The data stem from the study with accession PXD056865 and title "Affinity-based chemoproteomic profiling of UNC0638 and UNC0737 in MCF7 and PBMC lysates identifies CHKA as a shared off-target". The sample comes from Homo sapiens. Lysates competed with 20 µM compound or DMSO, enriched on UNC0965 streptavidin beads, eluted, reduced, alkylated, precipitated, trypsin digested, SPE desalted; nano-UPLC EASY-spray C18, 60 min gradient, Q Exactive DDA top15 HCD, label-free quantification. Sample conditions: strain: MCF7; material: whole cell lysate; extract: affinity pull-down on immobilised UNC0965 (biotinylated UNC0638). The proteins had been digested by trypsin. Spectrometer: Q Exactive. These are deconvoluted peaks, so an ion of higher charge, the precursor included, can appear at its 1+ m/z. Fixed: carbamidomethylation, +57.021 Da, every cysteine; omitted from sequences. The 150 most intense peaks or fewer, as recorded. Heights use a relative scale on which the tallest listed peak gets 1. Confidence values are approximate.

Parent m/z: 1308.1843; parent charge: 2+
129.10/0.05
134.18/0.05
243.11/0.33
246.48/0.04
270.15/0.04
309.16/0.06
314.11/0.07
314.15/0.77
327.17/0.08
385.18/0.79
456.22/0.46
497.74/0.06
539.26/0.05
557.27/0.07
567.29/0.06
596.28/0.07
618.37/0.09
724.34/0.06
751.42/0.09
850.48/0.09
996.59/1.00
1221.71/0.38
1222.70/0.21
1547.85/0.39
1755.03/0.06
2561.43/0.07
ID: [Carbamyl]-GAAAAATGQPGTAPAGTPGAPPLAGMAIVK (prob. 0.40)
Observed mass: 2614.354 Da
Peak assignments: y10 at 996.59 | b5 at 385.18 | b4 at 314.15 | b6 at 456.22 | y17 at 1547.85 | y13 at 1221.71 | b3 at 243.11 | y6 at 618.37 | internal PGTA at 327.17 | b8-H2O at 596.28 | b7 at 557.27 | b9-H2O at 724.34 | b7-H2O at 539.26 | y1-H2O at 129.10 | internal TAP at 270.15